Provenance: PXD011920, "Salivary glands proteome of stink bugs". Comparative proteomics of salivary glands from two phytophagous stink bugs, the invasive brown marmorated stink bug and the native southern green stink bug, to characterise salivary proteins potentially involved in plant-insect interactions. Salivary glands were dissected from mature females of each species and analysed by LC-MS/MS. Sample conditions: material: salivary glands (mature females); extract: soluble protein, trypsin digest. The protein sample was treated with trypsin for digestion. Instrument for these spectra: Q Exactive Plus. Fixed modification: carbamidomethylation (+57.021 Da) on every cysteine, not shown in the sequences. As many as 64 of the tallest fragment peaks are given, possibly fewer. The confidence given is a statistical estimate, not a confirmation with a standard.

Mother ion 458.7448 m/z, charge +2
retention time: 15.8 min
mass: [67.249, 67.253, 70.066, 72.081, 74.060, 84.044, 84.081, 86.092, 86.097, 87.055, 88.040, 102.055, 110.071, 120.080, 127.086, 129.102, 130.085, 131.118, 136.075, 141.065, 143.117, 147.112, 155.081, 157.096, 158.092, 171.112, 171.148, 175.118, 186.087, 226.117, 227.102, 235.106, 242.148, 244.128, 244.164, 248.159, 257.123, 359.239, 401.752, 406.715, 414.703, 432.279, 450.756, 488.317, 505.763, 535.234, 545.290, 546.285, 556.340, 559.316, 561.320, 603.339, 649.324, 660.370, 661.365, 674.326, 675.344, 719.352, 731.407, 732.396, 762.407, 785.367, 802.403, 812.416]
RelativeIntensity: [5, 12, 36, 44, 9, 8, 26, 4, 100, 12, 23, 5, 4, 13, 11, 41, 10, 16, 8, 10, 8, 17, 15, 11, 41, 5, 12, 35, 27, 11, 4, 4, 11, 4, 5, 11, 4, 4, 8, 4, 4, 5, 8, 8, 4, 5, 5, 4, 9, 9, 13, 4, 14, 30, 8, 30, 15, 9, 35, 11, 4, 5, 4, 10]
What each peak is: y1 +R (175.118), y4 +TVL (488.317), y5 +D (603.339), y6 +G (660.370), y7 +A (731.407), b2 +NA (186.087), b3 +A (257.123), a1 (87.055), a2 (158.092), immonium V (72.081), immonium T (74.060), immonium L/I (86.097), immonium D (88.040)
Plausible peptides:
1) NAAGDTVLR (fairly confident)
Elemental formula: C37H65N13O14 | Precursor error: -2.6 ppm | Matched intensity: 42% | Cleavages seen: 5 of 8 | Measured neutral mass: 915.475 Da | Residues the ladder does not order: N1-A2, T6-L8